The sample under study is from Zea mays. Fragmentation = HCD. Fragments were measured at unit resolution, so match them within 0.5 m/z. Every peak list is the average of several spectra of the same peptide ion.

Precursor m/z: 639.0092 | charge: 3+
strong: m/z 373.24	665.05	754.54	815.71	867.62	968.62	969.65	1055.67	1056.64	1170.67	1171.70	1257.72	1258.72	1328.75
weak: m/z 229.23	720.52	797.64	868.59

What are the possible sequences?
SVVSTLASDSTLDITHIR
Posterior probability: 0.99
Not ruled out: none close

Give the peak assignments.
1257.72 (y(11)); 754.54 (y(6)); 665.05 (y(12)^2); 1055.67 (y(9)); 1328.75 (y(12)); 867.62 (y(7)); 1258.72 (y(11) isotope); 1170.67 (y(10)); 968.62 (y(8)); 815.71 (y(15)^2); 373.24 (b(4)); 1056.64 (y(9) isotope); 969.65 (y(8) isotope); 1171.70 (y(10) isotope); 868.59 (y(7) isotope)

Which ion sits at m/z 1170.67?
The signal at m/z 1170.67 is annotated y(10): the last 10 residues (DSTLDITHIR), charge 1+.

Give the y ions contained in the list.
y6, y7, y8, y9, y10, y11, y12 and y15.

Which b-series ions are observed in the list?
b4.